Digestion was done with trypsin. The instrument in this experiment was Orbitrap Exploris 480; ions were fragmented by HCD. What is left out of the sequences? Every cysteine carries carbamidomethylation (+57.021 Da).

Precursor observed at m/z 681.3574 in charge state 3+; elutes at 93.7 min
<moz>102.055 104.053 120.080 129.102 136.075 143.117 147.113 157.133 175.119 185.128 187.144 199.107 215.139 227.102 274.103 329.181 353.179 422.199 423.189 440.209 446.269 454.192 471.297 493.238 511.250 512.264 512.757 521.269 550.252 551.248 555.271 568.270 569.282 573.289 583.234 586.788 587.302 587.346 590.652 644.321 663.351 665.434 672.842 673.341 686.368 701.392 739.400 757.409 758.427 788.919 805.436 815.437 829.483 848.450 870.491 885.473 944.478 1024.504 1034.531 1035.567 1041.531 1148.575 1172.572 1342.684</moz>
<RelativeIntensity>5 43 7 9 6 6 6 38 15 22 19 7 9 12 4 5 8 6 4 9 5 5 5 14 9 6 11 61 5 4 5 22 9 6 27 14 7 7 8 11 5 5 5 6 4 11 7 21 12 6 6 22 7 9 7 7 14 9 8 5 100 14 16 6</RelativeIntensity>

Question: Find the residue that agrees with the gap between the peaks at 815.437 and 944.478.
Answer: It works out to 129.041, which fits glutamate (E) (residue mass 129.043).

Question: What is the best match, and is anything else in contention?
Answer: AIIDSSLGIMPENNGEIIR
Estimated confidence: 99%

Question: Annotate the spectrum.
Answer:
E immonium	102.055
M immonium	104.053
a2	157.133
y1	175.119
b2	185.128
int(PE-CO)	199.107
int(PE)	227.102
y9-H2O²⁺	512.264
y9-NH3²⁺	512.757
y9²⁺	521.269
y10²⁺	586.788
b6	587.302
y5	587.346
y6	701.392
b8-H2O	739.400
b8	757.409
y7	815.437
b9	870.491
y8	944.478
y9-NH3	1024.504
y9	1041.531
y10	1172.572
y12	1342.684
Further peaks fit a co-eluting peptide: TLNWDLFTGPAK (2+), giving y1 147.113, b2 215.139, b3 329.181, y8 848.450, y9 1034.531, y10 1148.575